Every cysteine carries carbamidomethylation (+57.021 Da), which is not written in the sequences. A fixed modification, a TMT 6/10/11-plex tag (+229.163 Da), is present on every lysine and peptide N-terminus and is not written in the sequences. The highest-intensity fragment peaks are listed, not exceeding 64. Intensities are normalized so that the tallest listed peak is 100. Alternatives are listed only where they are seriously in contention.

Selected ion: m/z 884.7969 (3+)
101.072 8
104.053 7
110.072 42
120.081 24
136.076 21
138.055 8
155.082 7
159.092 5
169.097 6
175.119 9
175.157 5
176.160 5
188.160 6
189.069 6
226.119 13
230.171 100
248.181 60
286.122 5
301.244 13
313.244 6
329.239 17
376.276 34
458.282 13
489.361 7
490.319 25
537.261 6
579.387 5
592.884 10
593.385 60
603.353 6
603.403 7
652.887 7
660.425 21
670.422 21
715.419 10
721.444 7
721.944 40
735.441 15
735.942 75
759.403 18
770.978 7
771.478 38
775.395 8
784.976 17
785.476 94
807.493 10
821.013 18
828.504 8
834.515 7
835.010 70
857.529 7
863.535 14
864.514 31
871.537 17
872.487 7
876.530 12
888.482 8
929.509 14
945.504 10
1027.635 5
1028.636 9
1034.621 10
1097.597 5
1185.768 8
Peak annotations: {"y1": 376.276, "y2": 490.319, "y3": 603.403, "y4": 660.425, "y5": 807.493, "y6": 864.514, "y8": 1034.621, "b6": 759.403, "b7": 872.487, "b8": 929.509, "b10": 1097.597, "immonium M": 104.053, "immonium F": 120.081, "intact tag": 230.171}
Proposed peptide: GIGMGNIGPAGM[+15.9949]GMEGIGFGINK
Posterior probability: 50%
Also possible: GIGMGNIGPAGMGM[+15.9949]EGIGFGINK [45%]
Protein match: Heterogeneous nuclear ribonucleoprotein M (HNRNPM, P52272)
Residues: 323-345
Taxon: Homo sapiens
Observed mass: 2651.369 Da

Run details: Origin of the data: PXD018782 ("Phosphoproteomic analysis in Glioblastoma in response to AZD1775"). The analysed material came from Homo sapiens. Proteins were digested with trypsin. Fragmentation mode: HCD.